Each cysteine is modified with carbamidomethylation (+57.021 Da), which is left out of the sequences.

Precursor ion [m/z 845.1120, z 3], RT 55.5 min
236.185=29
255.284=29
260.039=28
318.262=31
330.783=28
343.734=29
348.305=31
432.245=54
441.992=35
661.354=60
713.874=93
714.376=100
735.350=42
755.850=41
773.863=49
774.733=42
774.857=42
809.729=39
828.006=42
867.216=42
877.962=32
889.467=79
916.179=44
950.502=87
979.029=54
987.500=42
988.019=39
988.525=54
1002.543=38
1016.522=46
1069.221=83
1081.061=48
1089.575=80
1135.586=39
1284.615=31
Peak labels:
  432.245 y(4)
  661.354 y(6)
  889.467 y(8)
  1002.543 y(9)
  1089.575 y(10)
  735.350 b(7)
  1016.522 b(10)
  1135.586 y(22)-NH3^2+
  988.525 a(10)
First choice: FVASQMAPAILDTVSLDITQGDIK
Estimated probability: 0.90
Could also be: nothing close
PTMs: none | Formula: C112H185N27O37S | Precursor mass error: -0.1 ppm | Matched intensity: 29% | Cleavages seen: 7 of 23

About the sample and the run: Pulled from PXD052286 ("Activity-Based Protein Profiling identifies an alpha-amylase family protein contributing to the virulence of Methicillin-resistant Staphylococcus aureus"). Taxonomy: Staphylococcus aureus. Sample conditions: strain: USA300 JE2; material: cells; medium: tryptic soy agar with 100 mM MgCl2; time: 24 h growth; extract: streptavidin enrichment of probe-labelled proteins. Protease: trypsin. Spectra from LTQ Orbitrap, fragmentation method CID.